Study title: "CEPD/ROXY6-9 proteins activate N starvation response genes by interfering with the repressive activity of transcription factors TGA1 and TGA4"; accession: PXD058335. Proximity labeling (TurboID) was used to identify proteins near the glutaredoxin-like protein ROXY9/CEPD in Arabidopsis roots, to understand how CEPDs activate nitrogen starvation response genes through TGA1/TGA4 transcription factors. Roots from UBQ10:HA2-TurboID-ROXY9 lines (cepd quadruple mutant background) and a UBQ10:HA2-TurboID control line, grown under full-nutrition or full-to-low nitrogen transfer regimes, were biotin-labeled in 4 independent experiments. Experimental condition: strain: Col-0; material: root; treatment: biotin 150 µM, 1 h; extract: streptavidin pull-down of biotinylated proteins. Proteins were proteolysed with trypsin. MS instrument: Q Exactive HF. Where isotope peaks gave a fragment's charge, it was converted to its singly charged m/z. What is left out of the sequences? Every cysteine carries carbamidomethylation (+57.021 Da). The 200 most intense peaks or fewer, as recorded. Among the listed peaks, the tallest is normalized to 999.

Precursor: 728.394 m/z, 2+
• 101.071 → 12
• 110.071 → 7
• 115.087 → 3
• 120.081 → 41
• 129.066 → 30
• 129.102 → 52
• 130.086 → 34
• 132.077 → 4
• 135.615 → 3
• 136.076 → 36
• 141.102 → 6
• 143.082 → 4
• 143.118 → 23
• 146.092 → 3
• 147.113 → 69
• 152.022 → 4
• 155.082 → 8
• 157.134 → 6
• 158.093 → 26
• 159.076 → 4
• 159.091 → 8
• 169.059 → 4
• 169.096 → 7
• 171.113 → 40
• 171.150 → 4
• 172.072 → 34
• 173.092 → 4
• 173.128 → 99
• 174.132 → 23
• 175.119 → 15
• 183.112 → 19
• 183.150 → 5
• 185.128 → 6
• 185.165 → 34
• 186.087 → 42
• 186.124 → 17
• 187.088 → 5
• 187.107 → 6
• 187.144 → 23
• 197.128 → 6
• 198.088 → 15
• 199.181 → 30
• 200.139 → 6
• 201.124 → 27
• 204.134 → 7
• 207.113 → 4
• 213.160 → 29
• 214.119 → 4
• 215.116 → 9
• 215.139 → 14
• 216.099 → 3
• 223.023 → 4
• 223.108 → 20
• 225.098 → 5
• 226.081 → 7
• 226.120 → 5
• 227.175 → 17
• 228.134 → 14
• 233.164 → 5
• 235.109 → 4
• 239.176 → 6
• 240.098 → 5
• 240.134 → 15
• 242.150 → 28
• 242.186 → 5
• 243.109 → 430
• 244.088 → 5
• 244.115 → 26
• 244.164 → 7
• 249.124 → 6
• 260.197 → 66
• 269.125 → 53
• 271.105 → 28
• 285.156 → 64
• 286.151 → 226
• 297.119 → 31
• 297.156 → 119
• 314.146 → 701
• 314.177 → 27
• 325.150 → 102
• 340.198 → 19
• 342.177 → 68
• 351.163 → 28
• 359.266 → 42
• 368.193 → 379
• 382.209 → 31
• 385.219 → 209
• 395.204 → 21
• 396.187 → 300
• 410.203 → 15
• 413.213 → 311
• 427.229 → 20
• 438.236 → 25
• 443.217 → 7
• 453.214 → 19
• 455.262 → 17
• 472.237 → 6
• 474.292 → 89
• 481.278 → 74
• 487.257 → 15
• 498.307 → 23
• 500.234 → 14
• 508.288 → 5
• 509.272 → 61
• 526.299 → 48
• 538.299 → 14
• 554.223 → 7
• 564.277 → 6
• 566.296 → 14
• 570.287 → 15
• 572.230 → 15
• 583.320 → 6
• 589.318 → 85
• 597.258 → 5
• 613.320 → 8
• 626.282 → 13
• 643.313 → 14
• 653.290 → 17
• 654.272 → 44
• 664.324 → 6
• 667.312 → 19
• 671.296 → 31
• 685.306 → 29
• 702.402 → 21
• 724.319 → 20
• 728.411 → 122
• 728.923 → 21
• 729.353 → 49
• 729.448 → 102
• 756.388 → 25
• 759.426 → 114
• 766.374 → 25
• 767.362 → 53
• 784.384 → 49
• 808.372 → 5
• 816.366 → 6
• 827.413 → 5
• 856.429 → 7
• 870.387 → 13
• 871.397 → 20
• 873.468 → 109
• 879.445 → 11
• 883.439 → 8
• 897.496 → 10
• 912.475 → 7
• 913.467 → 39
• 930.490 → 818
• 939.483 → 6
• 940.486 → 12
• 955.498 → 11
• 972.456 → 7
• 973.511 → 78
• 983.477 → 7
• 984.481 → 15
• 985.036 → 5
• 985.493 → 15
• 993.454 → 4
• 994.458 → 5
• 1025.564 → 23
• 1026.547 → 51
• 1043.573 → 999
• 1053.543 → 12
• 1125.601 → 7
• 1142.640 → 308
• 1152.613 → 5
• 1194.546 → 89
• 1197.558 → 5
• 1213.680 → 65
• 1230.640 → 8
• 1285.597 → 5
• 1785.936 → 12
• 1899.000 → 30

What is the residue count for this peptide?
It has 15 residues.

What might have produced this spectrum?
1. AGNAVIGNGIDDVLK (99%)

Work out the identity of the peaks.
| m/z | ion |
|---|---|
| 147.113 | y1 |
| 260.197 | y2 |
| 359.266 | y3 |
| 474.292 | y4 |
| 589.318 | y5 |
| 702.402 | y6 |
| 759.426 | y7 |
| 873.468 | y8 |
| 930.490 | y9 |
| 1043.573 | y10 |
| 1142.640 | y11 |
| 1213.680 | y12 |
| 129.066 | b2 |
| 243.109 | b3 |
| 314.146 | b4 |
| 413.213 | b5 |
| 526.299 | b6 |
| 583.320 | b7 |
| 129.102 | y1-H2O |
| 130.086 | y1-NH3 |
| 242.186 | y2-H2O |
| 912.475 | y9-H2O |
| 913.467 | y9-NH3 |
| 1025.564 | y10-H2O |
| 1026.547 | y10-NH3 |
| 225.098 | b3-H2O |
| 226.081 | b3-NH3 |
| 297.119 | b4-NH3 |
| 395.204 | b5-H2O |
| 396.187 | b5-NH3 |
| 508.288 | b6-H2O |
| 509.272 | b6-NH3 |
| 566.296 | b7-NH3 |
| 101.071 | a2 |
| 215.116 | a3 |
| 286.151 | a4 |
| 385.219 | a5 |
| 498.307 | a6 |
| 143.118 | internal AV-CO |
| 158.093 | internal NA-CO |
| 171.113 | internal AV |
| 172.072 | internal GN |
| 185.165 | internal VI-CO |
| 186.087 | internal NA |
| 213.160 | internal VI |
| 285.156 | internal NAV |
| 342.177 | internal GNAV |
| 443.217 | internal IDDV |
| 187.088 | internal NA isotope |

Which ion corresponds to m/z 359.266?
At m/z 359.266: y3, corresponding to the last 3 residues (VLK), charge 1+.

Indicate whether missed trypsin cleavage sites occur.
No site was missed.

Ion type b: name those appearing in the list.
b2, b3, b4, b5, b6 and b7.

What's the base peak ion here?
m/z: 1043.573 | Ion: y10 | Description: the last 10 residues (IGNGIDDVLK), charge 1+